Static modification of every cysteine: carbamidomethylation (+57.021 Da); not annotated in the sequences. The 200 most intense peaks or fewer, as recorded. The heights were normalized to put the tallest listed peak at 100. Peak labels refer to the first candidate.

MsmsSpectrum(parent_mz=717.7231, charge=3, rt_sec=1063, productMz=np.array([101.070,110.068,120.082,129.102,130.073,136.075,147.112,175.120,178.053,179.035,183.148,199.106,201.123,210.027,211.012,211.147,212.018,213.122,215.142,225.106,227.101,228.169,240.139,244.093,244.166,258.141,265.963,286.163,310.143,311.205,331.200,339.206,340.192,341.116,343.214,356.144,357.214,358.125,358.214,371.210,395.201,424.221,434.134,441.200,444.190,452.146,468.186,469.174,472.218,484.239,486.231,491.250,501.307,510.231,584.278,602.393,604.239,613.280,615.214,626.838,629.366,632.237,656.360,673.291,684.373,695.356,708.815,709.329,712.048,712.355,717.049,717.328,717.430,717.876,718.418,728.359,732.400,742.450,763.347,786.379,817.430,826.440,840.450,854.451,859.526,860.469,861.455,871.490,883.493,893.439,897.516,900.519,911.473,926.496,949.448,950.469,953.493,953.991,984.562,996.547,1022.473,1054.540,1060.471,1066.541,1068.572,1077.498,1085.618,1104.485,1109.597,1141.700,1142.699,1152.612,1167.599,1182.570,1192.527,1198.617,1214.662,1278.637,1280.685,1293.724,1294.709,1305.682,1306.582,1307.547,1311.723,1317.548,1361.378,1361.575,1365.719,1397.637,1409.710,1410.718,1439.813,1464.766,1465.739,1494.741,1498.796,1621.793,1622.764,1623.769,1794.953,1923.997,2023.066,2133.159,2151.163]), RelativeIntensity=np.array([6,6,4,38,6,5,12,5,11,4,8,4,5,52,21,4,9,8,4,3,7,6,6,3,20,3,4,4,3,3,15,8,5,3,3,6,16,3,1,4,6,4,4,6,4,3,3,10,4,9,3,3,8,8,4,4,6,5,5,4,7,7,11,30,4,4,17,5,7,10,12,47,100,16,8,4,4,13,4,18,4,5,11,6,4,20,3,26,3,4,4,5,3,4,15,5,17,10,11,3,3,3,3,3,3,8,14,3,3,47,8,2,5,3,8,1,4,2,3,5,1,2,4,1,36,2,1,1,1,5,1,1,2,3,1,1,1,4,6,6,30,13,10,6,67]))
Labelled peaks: 147.112 = y1, 244.166 = y2, 331.200 = y3, 501.307 = y5, 629.366 = y6, 742.450 = y7, 871.490 = y8, 984.562 = y9, 1085.618 = y10, 1214.662 = y11, 1311.723 = y12, 656.360 = y12++, 1439.813 = y13, 1794.953 = y16, 1923.997 = y17, 2023.066 = y18, 228.169 = b2, 357.214 = b3, 712.355 = b6, 840.450 = b7, 1066.541 = b9, 1167.599 = b10, 1280.685 = b11, 1409.710 = b12, 861.455 = b15++, 129.102 = y1-H2O, 854.451 = y8-NH3, 1293.724 = y12-H2O, 1294.709 = y12-NH3, 953.493 = y17-H2O++, 211.147 = b2-NH3, 339.206 = b3-H2O, 340.192 = b3-NH3, 817.430 = b14-NH3++, 712.048 = precursor-NH3+++, 2151.163 = precursor, 356.144 = EPE internal, 484.239 = PEEK internal, 101.070 = imm. Q, 358.214 = b3 iso1, 953.991 = y17-H2O++ iso1, 1410.718 = b12 iso1
Potential peptides:
  KVEPEEKPETIEIQAVSPK (secure, 99%)
Theoretical neutral mass: 2150.1471 Da | Cleavages seen: 16 of 18 | Observed mass: 2150.147 Da | Order not fixed by the main ion series: P4-E6

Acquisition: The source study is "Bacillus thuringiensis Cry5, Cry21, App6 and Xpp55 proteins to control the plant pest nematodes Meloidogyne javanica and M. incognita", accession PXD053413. The biological source of the sample is Bacillus thuringiensis. Protease used: trypsin. For these measurements the instrument was TripleTOF 6600.